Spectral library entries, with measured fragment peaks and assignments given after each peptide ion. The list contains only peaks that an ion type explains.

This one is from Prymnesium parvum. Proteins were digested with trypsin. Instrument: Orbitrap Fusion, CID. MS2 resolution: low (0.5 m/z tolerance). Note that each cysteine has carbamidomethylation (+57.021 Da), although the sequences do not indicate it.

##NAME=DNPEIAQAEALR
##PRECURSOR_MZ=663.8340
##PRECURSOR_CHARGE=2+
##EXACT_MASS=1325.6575
| mass | intensity | Annotation |
| ---: | ---: | ---: |
| 1152.5 | 12 | b11 |
| 1097.6 | 9 | y10 |
| 968.4 | 5 | b9 |
| 951.4 | 5 | b9-NH3 |
| 871.6 | 16 | y8 |
| 839.3 | 13 | b8 |
| 768.3 | 7 | b7 |
| 758.4 | 40 | y7 |
| 687.4 | 20 | y6 |
| 654.8 | 25 | precursor-H2O++ |
| 640.3 | 9 | b6 |
| 623.3 | 6 | b6-NH3 |
| 569.2 | 17 | b5 |
| 559.3 | 14 | y5 |
| 552.1 | 10 | b5-NH3 |
| 549.3 | 100 | y10++ |
| 488.3 | 13 | y4 |
| 456.2 | 12 | b4 |
| 359.3 | 11 | y3 |
$$$$
Estimated confidence: confident

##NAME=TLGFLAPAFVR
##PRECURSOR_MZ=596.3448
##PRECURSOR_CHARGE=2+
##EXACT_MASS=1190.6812
| mass | intensity | Annotation |
| ---: | ---: | ---: |
| 1017.6 | 3 | b10 |
| 978.6 | 32 | y9 isotope |
| 977.6 | 68 | y9 |
| 921.4 | 2 | y8 isotope |
| 920.6 | 7 | y8 |
| 918.5 | 3 | b9 |
| 774.5 | 35 | y7 isotope |
| 773.5 | 68 | y7 |
| 771.5 | 2 | b8 |
| 661.3 | 34 | y6 isotope |
| 660.4 | 100 | y6 |
| 604.3 | 3 | b6 isotope |
| 603.4 | 9 | b6 |
| 589.3 | 96 | y5 |
| 586.4 | 12 | b6-H2O isotope |
| 585.4 | 53 | b6-H2O |
| 533.3 | 15 | b5 isotope |
| 532.3 | 59 | b5 |
| 515.2 | 8 | b5-H2O isotope |
| 514.3 | 29 | b5-H2O |
| 504.4 | 5 | a5 |
| 489.4 | 7 | y9++ |
| 420.2 | 5 | b4 isotope |
| 419.2 | 40 | b4 |
| 402.3 | 2 | b4-H2O isotope |
| 401.3 | 9 | b4-H2O |
| 391.3 | 27 | a4 |
| 274.2 | 5 | y2 |
| 272.1 | 13 | b3 |
| 215.1 | 20 | b2 |
| 187.2 | 21 | a2 |
$$$$
Estimated confidence: confident

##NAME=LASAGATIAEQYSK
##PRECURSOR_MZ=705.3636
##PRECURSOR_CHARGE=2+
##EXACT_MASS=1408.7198
| mass | intensity | Annotation |
| ---: | ---: | ---: |
| 1225.5 | 24 | y12 |
| 1067.6 | 30 | y10 |
| 1010.7 | 12 | y9 |
| 939.3 | 37 | y8 |
| 885.3 | 15 | b10 |
| 726.3 | 18 | y6 isotope |
| 725.4 | 100 | y6 |
| 696.3 | 85 | precursor-H2O++ |
| 685.4 | 14 | b8 |
| 667.4 | 31 | b8-H2O |
| 654.3 | 50 | y5 |
| 613.3 | 25 | y12++ |
| 572.3 | 12 | b7 |
| 554.3 | 18 | b7-H2O |
| 471.1 | 21 | b6 |
| 453.3 | 11 | b6-H2O |
| 400.2 | 14 | b5 |
| 397.2 | 21 | y3 |
| 325.2 | 13 | b4-H2O |
$$$$
Estimated confidence: confident

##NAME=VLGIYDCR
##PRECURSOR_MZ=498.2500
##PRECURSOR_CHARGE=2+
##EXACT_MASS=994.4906
| mass | intensity | Annotation |
| ---: | ---: | ---: |
| 896.4 | 2 | y7 |
| 784.3 | 50 | y6 isotope |
| 783.4 | 100 | y6 |
| 727.3 | 2 | y5 isotope |
| 726.4 | 5 | y5 |
| 662.4 | 2 | b6 isotope |
| 661.4 | 7 | b6 |
| 614.2 | 22 | y4 isotope |
| 613.3 | 76 | y4 |
| 547.3 | 2 | b5 isotope |
| 546.4 | 6 | b5 |
| 518.4 | 2 | a5 |
| 451.2 | 1 | y3 isotope |
| 450.2 | 10 | y3 |
| 448.7 | 4 | y7++ |
| 392.2 | 2 | y6++ |
| 384.3 | 7 | b4 isotope |
| 383.3 | 36 | b4 |
| 335.2 | 15 | y2 |
| 270.2 | 14 | b3 |
| 213.2 | 37 | b2 |
| 185.2 | 28 | a2 |
$$$$
Estimated confidence: confident

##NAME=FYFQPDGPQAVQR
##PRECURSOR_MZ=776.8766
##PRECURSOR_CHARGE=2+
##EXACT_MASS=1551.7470
| mass | intensity | Annotation |
| ---: | ---: | ---: |
| 1250.5 | 3 | b11 |
| 1151.5 | 3 | b10 |
| 1095.6 | 3 | y10 |
| 968.5 | 38 | y9 isotope |
| 967.5 | 100 | y9 |
| 870.4 | 4 | y8 |
| 798.4 | 2 | b6 |
| 768.0 | 2 | precursor-H2O++ |
| 755.4 | 10 | y7 |
| 698.4 | 3 | y6 |
| 621.9 | 5 | y11++ |
| 587.3 | 7 | b4 isotope |
| 586.2 | 31 | b4 |
| 558.3 | 3 | a4 |
| 548.3 | 2 | y10++ |
| 484.2 | 6 | y9++ |
| 475.3 | 8 | y9-H2O++ |
| 473.3 | 4 | y4 |
| 459.1 | 3 | b3 isotope |
| 458.2 | 13 | b3 |
| 402.2 | 5 | y3 |
| 311.2 | 19 | b2 |
| 283.2 | 15 | a2 |
$$$$
Estimated confidence: confident